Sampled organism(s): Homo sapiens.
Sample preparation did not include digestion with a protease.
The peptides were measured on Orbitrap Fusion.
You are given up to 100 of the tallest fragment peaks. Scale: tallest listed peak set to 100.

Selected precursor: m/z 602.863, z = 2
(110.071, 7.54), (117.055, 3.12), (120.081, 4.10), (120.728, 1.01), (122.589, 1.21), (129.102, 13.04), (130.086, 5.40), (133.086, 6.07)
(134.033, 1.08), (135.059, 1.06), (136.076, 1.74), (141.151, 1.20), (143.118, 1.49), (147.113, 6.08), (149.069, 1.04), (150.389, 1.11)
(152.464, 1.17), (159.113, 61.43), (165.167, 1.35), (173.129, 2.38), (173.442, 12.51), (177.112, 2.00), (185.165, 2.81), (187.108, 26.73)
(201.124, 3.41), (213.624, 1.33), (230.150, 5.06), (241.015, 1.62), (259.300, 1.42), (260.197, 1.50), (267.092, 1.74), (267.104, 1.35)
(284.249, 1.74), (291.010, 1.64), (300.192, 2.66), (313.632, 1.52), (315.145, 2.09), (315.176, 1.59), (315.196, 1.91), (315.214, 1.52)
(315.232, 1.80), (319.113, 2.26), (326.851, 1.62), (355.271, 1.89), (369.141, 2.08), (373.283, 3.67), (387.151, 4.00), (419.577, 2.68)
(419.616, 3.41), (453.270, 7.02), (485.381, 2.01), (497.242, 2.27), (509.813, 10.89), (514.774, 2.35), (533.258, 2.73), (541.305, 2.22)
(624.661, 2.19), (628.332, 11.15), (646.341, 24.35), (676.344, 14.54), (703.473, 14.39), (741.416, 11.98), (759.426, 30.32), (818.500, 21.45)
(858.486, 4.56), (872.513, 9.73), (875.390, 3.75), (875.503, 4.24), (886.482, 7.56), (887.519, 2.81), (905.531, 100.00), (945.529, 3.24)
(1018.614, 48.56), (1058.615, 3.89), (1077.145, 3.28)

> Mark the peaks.
905.531 y8; 159.113 a2; 1018.614 y9; 187.108 b2; 818.500 y7; 703.473 y6; 129.102 y1-H2O; 509.813 y9(2+); 453.270 y8(2+); 147.113 y1; 130.086 y1-NH3; 230.150 int. TK; 1058.615 b10; 373.283 y3; 201.124 int. IS; 945.529 b9; 887.519 y8-H2O; 300.192 b3; 173.129 int. IS-CO; 355.271 y3-H2O; 260.197 y2

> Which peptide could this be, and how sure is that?
  SVISDTTKLLK (prob. 99%)

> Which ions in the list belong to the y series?
y1, y2, y3, y6, y7, y8 and y9.

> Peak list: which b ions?
b2, b3, b9 and b10.